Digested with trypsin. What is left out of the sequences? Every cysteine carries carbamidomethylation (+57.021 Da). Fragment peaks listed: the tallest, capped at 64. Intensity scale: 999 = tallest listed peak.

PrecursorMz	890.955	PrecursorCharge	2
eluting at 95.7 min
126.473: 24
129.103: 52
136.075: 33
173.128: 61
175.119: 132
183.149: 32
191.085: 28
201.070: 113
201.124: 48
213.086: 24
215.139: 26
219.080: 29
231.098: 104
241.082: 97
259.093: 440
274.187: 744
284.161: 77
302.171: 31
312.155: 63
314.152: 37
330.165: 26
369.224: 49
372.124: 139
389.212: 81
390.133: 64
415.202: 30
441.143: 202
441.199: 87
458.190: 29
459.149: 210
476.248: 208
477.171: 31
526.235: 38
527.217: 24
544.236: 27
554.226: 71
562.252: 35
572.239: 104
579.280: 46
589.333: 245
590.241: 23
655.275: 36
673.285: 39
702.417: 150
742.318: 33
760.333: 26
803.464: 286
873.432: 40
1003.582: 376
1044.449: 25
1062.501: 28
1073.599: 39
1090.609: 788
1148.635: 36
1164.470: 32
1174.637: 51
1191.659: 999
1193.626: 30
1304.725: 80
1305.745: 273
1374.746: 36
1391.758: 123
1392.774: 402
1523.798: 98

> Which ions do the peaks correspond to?
175.119	y1 +R
274.187	y2 +V
389.212	y3 +D
476.248	y4 +S
589.333	y5 +L
702.417	y6 +L
803.464	y7 +T
1003.582	y9 +LS
1090.609	y10 +S
1191.659	y11 +T
1304.725	y12 +L
1391.758	y13 +S
259.093	b2 +EE
390.133	b3 +M
477.171	b4 +S
590.241	b5 +L
1073.599	y10-NH3
1174.637	y11-NH3
1374.746	y13-NH3
241.082	b2-H2O
372.124	b3-H2O
459.149	b4-H2O
572.239	b5-H2O
673.285	b6-H2O
231.098	a2
562.252	a5
173.128	int(SL-CO)
191.085	int(MS-CO)
201.070	int(MS-H2O)
201.124	int(SL)
215.139	int(LT)
219.080	int(MS)
284.161	int(SLT-H2O)
302.171	int(SLT)

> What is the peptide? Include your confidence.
{"EEMSLTSLSTLLSDVR": "99%"}

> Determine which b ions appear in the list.
b2, b3, b4 and b5.